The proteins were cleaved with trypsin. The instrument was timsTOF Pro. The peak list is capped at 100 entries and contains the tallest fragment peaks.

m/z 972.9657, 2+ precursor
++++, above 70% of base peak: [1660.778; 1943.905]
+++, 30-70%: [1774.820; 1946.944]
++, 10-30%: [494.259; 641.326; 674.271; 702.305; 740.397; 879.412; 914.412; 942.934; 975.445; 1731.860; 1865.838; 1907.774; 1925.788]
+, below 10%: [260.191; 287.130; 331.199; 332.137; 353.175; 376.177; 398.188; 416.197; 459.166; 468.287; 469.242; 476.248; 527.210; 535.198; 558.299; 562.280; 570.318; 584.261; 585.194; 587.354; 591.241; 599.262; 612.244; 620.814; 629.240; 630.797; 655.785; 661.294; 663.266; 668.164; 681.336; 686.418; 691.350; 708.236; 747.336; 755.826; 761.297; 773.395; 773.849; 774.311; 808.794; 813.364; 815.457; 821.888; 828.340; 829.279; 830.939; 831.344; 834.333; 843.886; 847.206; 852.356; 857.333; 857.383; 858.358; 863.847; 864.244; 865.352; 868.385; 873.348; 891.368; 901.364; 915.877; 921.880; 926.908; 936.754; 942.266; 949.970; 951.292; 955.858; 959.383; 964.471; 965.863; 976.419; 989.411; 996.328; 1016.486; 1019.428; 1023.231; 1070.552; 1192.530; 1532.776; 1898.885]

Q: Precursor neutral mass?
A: First m/z − 1.00728, then × 2: 1943.917 Da.

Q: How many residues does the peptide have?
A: Residues: 17.

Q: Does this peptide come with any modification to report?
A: None.

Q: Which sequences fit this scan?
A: GINPSDYQTTQVFYPSK
Confidence in the match: high
Runners-up: nothing close

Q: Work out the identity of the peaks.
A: y3+ 331.199; b5+ 469.242; y4-H2O+ 476.248; y4+ 494.259; b6+ 584.261; int. PSDYQ 591.241; y5+ 641.326; y11++ 681.336; y6+ 740.397; b7+ 747.336; y13-NH3++ 773.849; y14-H2O++ 821.888; b8-H2O+ 857.383; b8-NH3+ 858.358; y15-NH3++ 879.412; precursor-NH3++ 964.471; b9+ 976.419; y9+ 1070.552; y14+ 1660.778; y15+ 1774.820

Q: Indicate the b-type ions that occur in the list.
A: b5, b6, b7 and b9.

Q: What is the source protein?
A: Prolyl endopeptidase (LOC113062317, A0A6P6LVJ2, Carassius auratus), residues 428 to 444; the same sequence is also encoded elsewhere (other genes: 14).

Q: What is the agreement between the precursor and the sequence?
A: Calculation gives m/z 972.9705, hence an error of -5.0 ppm.